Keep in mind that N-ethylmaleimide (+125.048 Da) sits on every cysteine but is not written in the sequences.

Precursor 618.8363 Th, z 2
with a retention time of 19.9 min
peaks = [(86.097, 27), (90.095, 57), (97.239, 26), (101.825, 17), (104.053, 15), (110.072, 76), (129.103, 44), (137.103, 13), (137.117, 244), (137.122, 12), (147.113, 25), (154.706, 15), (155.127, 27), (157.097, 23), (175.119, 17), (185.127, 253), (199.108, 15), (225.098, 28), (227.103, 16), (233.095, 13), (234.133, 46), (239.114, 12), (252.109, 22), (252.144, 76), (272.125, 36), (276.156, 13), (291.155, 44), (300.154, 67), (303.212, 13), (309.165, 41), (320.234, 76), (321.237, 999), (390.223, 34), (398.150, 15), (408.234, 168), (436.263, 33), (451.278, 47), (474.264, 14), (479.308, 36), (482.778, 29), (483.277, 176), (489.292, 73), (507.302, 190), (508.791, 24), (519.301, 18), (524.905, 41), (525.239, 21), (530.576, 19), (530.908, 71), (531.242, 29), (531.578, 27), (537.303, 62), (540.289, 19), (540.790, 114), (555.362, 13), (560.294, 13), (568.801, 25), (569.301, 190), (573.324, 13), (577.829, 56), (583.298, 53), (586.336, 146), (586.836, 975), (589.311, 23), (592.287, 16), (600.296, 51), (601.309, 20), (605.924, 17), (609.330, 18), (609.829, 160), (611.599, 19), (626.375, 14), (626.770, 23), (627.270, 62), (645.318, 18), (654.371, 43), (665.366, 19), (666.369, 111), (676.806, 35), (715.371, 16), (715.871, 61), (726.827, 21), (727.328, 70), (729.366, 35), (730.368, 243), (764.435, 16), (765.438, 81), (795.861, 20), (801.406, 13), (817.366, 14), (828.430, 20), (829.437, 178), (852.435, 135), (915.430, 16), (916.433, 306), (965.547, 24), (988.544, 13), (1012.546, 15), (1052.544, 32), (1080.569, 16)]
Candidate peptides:
1. VGDK(+8)VFM(ox)DK(+8)R(+10) 0.99
Modifications: a heavy SILAC label on K4, oxidation on M7, a heavy SILAC label on K9 and a heavy SILAC label on R10; Elemental formula: C34[13C]18H87N7[15N]8O16S; Order not shown by the fragments: none
Interpreted peaks: [(104.053, "Imm-M"), (129.103, "a2"), (157.097, "b2"), (185.127, "y1"), (252.144, "DK(+8) internal"), (272.125, "b3"), (309.165, "GDK(+8) internal"), (321.237, "y2"), (390.223, "b4-H2O"), (408.234, "b4"), (436.263, "y3"), (451.278, "y7-CH4SO++"), (479.308, "a5"), (483.277, "y7++"), (489.292, "b5-H2O"), (507.302, "b5"), (508.791, "y8-CH4SO++"), (519.301, "y4-CH4SO"), (537.303, "y9-CH4SO++"), (540.790, "y8++"), (560.294, "y9-H2O++"), (569.301, "y9++"), (583.298, "y4"), (586.836, "parent-CH4SO++"), (609.829, "parent-H2O++"), (626.375, "a6"), (654.371, "b6"), (666.369, "y5-CH4SO"), (730.368, "y5"), (765.438, "y6-CH4SO"), (801.406, "b7"), (829.437, "y6"), (852.435, "b8-CH4SO"), (916.433, "b8"), (965.547, "y7"), (988.544, "b9-CH4SO"), (1052.544, "b9"), (1080.569, "y8")]

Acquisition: The analysed material came from Drosophila melanogaster. Sample details: strain: S2R+; material: cells; silac mix: Hakai knockdown (heavy) vs lacZ control knockdown (light), forward. Proteins were subjected to digestion with trypsin. Peptides were fragmented with HCD and the spectra were recorded on Q Exactive Plus.